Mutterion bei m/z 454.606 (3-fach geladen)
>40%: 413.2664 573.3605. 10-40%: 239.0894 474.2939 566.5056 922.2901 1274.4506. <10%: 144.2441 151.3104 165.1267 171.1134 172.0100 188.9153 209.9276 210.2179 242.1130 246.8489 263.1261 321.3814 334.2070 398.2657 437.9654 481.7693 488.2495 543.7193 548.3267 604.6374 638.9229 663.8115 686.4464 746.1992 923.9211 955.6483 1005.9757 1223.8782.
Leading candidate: VFSATLGLVDIVK (90%)
Theoretical neutral mass: 1360.7966 Da
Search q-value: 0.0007
Protein's organism: Mus musculus
Assignments: 474.2939 (y4); 573.3605 (y5); 686.4464 (y6); 488.2495 (b5-H2O)

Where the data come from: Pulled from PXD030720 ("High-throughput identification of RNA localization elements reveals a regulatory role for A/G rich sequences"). The sample material stems from Mus musculus. Recorded for this sample: material: RNA pull-down eluate from differentiated neuronal cell lysate; extract: desthiobiotinylated RNA affinity purification. The digest was prepared with trypsin. Data acquired on Q Exactive HF. Processing: isotope clusters collapsed and converted to charge 1; other peaks left as measured.